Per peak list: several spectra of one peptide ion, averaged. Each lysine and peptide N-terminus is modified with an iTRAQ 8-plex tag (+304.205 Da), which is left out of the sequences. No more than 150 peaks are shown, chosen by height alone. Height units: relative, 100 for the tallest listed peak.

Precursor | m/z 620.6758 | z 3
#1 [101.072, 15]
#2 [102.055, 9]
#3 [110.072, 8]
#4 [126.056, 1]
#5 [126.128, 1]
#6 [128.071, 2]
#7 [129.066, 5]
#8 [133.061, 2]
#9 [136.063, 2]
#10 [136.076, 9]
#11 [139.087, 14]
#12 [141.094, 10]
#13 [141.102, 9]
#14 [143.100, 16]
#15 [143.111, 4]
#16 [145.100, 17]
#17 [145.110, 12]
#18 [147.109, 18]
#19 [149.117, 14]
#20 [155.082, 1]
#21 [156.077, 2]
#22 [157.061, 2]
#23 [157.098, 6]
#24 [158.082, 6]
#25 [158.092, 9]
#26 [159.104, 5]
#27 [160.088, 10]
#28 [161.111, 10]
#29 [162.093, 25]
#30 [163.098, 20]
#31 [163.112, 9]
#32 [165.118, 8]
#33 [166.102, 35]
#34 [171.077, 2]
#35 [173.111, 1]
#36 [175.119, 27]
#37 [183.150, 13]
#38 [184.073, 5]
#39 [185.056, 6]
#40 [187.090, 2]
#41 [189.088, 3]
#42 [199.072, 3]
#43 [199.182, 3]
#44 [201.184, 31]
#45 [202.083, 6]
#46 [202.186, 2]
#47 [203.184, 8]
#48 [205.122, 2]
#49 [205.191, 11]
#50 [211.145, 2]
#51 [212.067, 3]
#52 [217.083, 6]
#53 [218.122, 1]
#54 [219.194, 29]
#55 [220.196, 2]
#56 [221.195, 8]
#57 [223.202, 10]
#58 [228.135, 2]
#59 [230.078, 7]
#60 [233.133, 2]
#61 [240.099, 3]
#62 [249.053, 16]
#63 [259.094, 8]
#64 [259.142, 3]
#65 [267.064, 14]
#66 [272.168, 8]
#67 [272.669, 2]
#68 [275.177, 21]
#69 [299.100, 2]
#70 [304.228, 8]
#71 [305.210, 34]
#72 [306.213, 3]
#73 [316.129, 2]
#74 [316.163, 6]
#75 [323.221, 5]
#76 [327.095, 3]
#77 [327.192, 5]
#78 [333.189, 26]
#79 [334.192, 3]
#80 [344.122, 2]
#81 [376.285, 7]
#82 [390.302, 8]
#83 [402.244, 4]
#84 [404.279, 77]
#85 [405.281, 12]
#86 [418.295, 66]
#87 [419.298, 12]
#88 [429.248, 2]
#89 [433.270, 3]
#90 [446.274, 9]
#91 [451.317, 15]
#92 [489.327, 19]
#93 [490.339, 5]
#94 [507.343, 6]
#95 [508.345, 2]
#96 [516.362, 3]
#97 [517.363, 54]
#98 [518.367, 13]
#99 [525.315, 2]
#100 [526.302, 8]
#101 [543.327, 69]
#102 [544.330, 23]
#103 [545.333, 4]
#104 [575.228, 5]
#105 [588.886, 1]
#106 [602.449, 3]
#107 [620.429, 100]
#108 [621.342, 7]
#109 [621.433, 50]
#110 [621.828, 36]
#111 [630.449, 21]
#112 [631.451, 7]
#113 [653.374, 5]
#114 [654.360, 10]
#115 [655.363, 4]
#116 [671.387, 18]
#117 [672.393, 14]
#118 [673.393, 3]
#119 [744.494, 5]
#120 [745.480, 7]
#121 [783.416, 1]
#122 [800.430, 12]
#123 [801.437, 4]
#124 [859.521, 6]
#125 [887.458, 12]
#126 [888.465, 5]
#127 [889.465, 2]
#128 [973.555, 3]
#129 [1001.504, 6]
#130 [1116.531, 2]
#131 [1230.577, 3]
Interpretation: VLLNN(+0.98)NSEQPIGTR (80%); else VLLN(+0.98)NNSEQPIGTR (15%)
Too few site-determining ions to place the modification firmly.
Organism: Escherichia coli
Interpreted peaks under the best match: 404.279: b1, 543.327: y5, 517.363: b2, 305.210: cleaved tag, 175.119: y1, 333.189: y3, 544.330: y5 M+1, 630.449: b3, 671.387: y6, 101.072: Imm-Q, 672.393: y6 M+1, 518.367: b2 M+1, 405.281: b1 M+1, 887.458: y8, 800.430: y7, 654.360: y6-NH3, 446.274: y4, 158.092: y1-NH3, 102.055: Imm-E, 272.168: y5++, 526.302: y5-NH3, 631.451: b3 M+1, 376.285: a1, 859.521: b5, 1001.504: y9, 316.163: y3-NH3, 327.192: y6-H2O++, 744.494: b4, 653.374: y6-H2O, 888.465: y8 M+1, 545.333: y5 M+2, 801.437: y7 M+1, 655.363: y6-NH3 M+1, 673.393: y6 M+2, 602.449: a3, 334.192: y3 M+1, 1230.577: y11, 259.142: y2-NH3, 973.555: b6, 306.213: cleaved tag M+1, 344.122: internal NN(+0.98)N, 429.248: y4-NH3, 525.315: y5-H2O, 1116.531: y10, 889.465: y8 M+2, 272.669: y5++ M+1

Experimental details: The sample originates from Escherichia coli. Peptide fragmentation: HCD.